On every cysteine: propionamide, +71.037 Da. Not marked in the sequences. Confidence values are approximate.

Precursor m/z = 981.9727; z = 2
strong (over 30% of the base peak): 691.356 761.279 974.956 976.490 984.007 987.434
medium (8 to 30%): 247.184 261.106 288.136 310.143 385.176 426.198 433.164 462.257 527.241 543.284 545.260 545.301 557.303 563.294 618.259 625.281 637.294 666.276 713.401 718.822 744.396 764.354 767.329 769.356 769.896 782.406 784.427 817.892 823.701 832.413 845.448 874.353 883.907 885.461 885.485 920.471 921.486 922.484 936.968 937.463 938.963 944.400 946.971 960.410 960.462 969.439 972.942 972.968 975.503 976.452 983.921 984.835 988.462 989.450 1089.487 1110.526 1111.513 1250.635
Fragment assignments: 462.257 y3 +CIR, 563.294 y4 +T, 691.356 y5 +Q, 976.490 y8 +GDI, 385.176 b4, 761.279 b7 +SCD, 874.353 b8 +L, 987.434 b9 +L, 969.439 b9-H2O, 972.968 precursor-H2O^2+
Best match: SPAESCDLLGDIQTCIR (confidence 90%)
Error: +6.2 ppm
Intensity explained: 29%
Source protein: Myb-binding protein 1A (MYBBP1A, Q9BQG0)
Location: 609-625
Organism: Homo sapiens
Measured neutral mass: 1961.931 Da

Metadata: Organism of origin: Homo sapiens. Sample details: material: cerebral cortex; clinical group: chronic traumatic encephalopathy; extract: sarkosyl-insoluble fraction. The peptides result from digestion with trypsin. Instrument: timsTOF Pro.